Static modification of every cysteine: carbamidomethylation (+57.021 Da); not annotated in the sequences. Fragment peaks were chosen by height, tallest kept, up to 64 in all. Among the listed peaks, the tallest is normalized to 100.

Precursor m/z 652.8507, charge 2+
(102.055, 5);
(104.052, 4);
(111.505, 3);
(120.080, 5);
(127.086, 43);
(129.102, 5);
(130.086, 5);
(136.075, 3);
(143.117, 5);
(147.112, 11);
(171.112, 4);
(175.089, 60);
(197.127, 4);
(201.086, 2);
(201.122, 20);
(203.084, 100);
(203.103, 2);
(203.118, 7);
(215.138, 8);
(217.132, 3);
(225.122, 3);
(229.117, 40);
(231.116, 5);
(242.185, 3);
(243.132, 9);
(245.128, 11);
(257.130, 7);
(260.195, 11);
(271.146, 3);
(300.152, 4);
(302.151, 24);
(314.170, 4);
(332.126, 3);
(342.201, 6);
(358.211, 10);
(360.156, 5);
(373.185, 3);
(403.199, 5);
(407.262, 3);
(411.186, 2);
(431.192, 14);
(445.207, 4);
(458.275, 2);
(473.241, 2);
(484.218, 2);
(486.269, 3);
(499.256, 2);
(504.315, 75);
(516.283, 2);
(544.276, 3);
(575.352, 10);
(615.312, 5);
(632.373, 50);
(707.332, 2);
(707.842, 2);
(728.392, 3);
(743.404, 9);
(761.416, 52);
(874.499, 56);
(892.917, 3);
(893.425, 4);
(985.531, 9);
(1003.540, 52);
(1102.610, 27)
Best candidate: AMVELEGAPFLK 0.99
Modified residues: none
Formula: C60H97N13O17S
Explained intensity: 86%
Bonds covered: 10 of 11
Source protein: Pyrophosphate--fructose 6-phosphate 1-phosphotransferase subunit beta (PFP-BETA, A0A176W3Q8)
Position in protein: 511-522
Species: Marchantia polymorpha
Matched peaks:
102.055,imm E
104.052,imm M
120.080,imm F
129.102,y1-H2O
130.086,y1-NH3
147.112,y1
175.089,a2
201.122,int. VE-CO
203.084,b2
203.118,int. MV-CO
215.138,int. EL-CO
217.132,int. PF-CO
225.122,int. EL-H2O
229.117,int. VE
231.116,int. MV
242.185,y2-H2O
243.132,int. EL
245.128,int. PF
260.195,y2
300.152,int. LEG
302.151,b3
342.201,int. VEL
358.211,int. PFL
360.156,int. MVE
373.185,int. GAPF
403.199,a4
407.262,y3
431.192,b4
473.241,int. MVEL
504.315,y4
516.283,a5
544.276,b5
575.352,y5
632.373,y6
743.404,y7-H2O
761.416,y7
874.499,y8
985.531,y9-H2O
1003.540,y9
1102.610,y10

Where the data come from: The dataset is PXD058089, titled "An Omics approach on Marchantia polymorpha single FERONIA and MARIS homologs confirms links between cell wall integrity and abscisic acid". Sample source (organism): Marchantia polymorpha. Experimental condition: run type: fraction series; material: thallus with rhizoids; pooled conditions: Tak-1, Tak-2, Mpfer-1, Mpmri-1; extract: strong cation exchange fractionation; fraction: SCX fraction 6. Proteins were proteolysed with trypsin. Setup: Q Exactive Plus, HCD.